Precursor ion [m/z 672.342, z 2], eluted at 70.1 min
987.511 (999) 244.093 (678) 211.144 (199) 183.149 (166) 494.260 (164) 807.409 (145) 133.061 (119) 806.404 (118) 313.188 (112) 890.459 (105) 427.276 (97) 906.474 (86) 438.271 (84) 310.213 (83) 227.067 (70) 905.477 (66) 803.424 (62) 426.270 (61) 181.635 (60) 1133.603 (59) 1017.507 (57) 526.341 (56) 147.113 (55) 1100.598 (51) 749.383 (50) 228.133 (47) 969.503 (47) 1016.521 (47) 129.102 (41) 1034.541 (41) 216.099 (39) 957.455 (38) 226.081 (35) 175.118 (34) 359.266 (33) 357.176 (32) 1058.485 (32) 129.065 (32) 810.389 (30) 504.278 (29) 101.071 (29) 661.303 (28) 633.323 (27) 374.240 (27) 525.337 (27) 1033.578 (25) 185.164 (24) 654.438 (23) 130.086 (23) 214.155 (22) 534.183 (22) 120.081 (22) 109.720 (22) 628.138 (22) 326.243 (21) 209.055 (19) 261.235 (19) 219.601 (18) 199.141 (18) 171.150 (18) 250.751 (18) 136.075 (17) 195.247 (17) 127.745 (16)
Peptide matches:
#1 DQIPSGIESLER | almost certain
Modified residues: none
Elemental formula: C56H94N16O22
Bonds covered: 7 of 11
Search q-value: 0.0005
Stretches of unproven order: D1-Q2, G6-I7, S9-E11
Ions assigned: 101.07 (imm Q), 175.12 (y1), 183.15 (IP-CO internal), 211.14 (IP internal), 216.10 (a2), 226.08 (b2-H2O), 227.07 (b2-NH3), 244.09 (b2), 357.18 (b3), 494.26 (y9²⁺), 504.28 (y4), 633.32 (y5), 803.42 (y7), 890.46 (y8), 969.50 (y9-H2O), 987.51 (y9), 1100.60 (y10)

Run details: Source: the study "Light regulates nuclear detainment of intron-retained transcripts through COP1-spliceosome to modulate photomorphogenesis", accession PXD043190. Source organism: Arabidopsis thaliana. The sample: genotype: DCS3 overexpression (HA tag); treatment: immunoprecipitation bait DCS3 (HA tag). Peptides were generated by digestion with trypsin. Acquired on Orbitrap Fusion with HCD.